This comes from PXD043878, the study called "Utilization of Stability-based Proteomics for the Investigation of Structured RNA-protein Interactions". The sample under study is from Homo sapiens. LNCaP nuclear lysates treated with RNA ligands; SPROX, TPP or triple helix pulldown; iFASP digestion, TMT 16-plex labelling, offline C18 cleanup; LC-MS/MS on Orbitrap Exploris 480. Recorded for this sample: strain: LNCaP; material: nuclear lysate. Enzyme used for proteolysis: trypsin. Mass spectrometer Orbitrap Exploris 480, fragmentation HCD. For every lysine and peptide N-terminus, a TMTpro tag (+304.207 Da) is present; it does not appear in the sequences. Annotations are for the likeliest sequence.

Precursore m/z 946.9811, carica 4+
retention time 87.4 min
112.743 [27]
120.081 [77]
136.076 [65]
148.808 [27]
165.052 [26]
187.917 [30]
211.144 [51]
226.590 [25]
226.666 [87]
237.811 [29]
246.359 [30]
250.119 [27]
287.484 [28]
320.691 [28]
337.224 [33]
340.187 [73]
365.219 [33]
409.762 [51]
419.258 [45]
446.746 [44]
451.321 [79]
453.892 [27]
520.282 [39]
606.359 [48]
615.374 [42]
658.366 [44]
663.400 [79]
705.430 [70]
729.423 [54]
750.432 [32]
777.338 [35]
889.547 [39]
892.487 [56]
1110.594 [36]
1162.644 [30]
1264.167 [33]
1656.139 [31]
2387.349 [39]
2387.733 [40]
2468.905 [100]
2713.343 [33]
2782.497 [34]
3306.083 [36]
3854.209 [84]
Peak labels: 451.321 = y1 +K; 663.400 = y3 +PD; 750.432 = y4 +S; 419.258 = b1 +N; 615.374 = b3 +PV; 729.423 = b4 +N; 892.487 = b5 +Y; 1110.594 = b7 +FA; 365.219 = internal-PPGI; 120.081 = imm F; 136.076 = imm Y
Match: NPVNYFAEVEQIAFDPSNMPPGIEASPDK - 0.90
Modifications: only the fixed ones
Mass error: +0.0 ppm
Matched intensity: 30%
Backbone bonds with an ion: 8 of 28
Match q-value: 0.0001
Protein: Catalase (CAT, P04040)
Residues whose order the peaks leave open: P2-V3, F6-A7, E8-A25, P27-D28